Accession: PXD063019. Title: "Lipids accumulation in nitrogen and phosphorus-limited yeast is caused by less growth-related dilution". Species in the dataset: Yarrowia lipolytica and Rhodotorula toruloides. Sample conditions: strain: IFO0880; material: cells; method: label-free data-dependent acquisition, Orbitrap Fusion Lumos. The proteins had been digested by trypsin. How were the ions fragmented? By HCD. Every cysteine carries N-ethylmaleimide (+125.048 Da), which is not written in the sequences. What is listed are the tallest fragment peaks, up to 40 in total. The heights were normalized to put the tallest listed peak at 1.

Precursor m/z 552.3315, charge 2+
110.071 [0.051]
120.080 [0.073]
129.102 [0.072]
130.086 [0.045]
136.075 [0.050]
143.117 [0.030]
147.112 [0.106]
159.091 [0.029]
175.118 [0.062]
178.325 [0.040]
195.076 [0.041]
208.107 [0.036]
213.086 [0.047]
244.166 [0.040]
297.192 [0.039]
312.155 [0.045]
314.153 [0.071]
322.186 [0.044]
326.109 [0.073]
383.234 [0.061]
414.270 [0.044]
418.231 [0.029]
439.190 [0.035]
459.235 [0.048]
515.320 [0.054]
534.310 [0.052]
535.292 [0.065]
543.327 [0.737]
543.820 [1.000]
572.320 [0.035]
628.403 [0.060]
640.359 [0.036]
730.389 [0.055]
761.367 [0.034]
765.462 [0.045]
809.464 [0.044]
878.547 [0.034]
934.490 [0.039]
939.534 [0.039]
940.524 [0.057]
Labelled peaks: 110.071 = imm. H, 129.102 = y_1-H2O+, 130.086 = y_1-NH3+, 147.112 = y_1+, 208.107 = b_2-H2O+, 383.234 = y_7++, 414.270 = y_4+, 459.235 = b_4-NH3+, 515.320 = y_5+, 543.327 = precursor-H2O++, 543.820 = precursor-NH3++, 572.320 = b_5-NH3+, 628.403 = y_6+, 730.389 = b_7-NH3+, 765.462 = y_7+, 878.547 = y_8+, 939.534 = b_9-H2O+, 940.524 = b_9-NH3+
Possible sequences:
  QPIHLTGPLK (confidence 99%)
Mods: none; Monoisotopic mass: 1102.6499 Da; Bond coverage: 6 of 9; Precursor neutral mass: 1102.648 Da; Peptide ends: one end was not made by the enzyme; Residues the ladder does not order: Q1-P2, G7-L9